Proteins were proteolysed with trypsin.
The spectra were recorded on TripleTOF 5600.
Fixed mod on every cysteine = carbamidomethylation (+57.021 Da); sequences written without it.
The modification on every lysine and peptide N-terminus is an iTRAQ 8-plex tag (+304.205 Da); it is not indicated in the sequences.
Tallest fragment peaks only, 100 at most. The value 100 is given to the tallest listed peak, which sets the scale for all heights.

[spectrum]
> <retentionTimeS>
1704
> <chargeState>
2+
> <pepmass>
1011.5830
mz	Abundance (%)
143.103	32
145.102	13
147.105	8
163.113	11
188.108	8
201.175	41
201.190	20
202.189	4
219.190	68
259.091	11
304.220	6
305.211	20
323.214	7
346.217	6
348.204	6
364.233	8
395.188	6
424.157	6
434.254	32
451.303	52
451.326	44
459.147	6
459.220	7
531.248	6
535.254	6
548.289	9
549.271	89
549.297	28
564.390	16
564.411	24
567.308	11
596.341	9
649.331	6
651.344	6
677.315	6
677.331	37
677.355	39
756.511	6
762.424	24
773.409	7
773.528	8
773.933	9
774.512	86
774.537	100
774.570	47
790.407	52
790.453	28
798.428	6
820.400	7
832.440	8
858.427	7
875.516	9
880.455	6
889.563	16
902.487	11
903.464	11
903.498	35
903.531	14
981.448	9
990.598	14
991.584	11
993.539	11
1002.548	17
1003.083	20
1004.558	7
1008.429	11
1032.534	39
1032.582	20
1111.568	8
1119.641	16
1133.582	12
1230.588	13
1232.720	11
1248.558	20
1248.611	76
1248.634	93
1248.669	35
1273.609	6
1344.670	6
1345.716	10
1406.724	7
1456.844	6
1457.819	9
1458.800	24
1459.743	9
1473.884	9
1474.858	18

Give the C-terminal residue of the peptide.
Lysine, i.e. K.

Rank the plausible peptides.
EDQLLETDPILK
Confidence: 99%

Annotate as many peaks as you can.
| m/z | ion |
|---|---|
| 774.537 | y4 |
| 1248.634 | b8 |
| 549.271 | b2 |
| 790.407 | b4 |
| 451.326 | y1 |
| 1032.534 | b6 |
| 677.331 | b3 |
| 903.498 | b5 |
| 434.254 | b1 |
| 564.411 | y2 |
| 762.424 | a4 |
| 305.211 | whole tag |
| 1003.083 | prec-17(2+) |
| 1119.641 | y7 |
| 889.563 | y5 |
| 990.598 | y6 |
| 1230.588 | b8-18 |
| 1133.582 | b7 |
| 1232.720 | y8 |
| 1473.884 | y10 |
| 773.409 | b4-17 |
| 649.331 | a3 |
| 1456.844 | y10-17 |

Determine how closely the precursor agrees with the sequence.
Calculated m/z 1011.5826 implies an error of +0.4 ppm.

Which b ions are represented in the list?
b1, b2, b3, b4, b5, b6, b7 and b8.

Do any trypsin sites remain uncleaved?
There are none.